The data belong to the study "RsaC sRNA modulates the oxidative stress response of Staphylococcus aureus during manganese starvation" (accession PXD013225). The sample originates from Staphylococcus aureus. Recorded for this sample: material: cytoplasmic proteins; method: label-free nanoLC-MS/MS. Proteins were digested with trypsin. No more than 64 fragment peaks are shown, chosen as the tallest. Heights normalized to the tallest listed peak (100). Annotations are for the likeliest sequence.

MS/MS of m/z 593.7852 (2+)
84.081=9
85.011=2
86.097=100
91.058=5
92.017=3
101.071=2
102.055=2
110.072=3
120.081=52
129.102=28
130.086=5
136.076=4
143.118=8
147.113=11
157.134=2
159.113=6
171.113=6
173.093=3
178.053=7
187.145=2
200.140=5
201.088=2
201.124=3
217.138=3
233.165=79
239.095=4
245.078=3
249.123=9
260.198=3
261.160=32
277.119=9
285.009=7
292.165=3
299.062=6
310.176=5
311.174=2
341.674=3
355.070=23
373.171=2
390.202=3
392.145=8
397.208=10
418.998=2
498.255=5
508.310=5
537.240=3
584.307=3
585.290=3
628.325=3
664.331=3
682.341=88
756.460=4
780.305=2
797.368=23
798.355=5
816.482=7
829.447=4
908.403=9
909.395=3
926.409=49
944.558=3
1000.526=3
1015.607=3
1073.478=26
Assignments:
y1+: 147.113
y2+: 310.176
y3+: 397.208
y4+: 498.255
y5+: 585.290
y6+: 682.341
y6++: 341.674
y7+: 797.368
y8+: 926.409
y9+: 1073.478
y9++: 537.240
b2+: 261.160
b3+: 390.202
y1-H2O+: 129.102
y1-NH3+: 130.086
y2-H2O+: 292.165
y6-H2O+: 664.331
y8-H2O+: 908.403
a2+: 233.165
internal ED: 245.078
internal FE-CO: 249.123
internal FE: 277.119
internal PSTS: 373.171
internal FED: 392.145
imm. K-NH3: 84.081
imm. L/I: 86.097
imm. E: 102.055
imm. F: 120.081
imm. Y: 136.076
Match: IFEDPSTSYK
Match confidence: 0.99
PTMs: none
Elemental formula: C54H79N11O19
Calculated monoisotopic mass: 1185.5554 Da
Precursor error: +0.4 ppm
Bonds covered: 9 of 9
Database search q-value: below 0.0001
Taxon: Staphylococcus aureus
Residues whose order the peaks leave open: none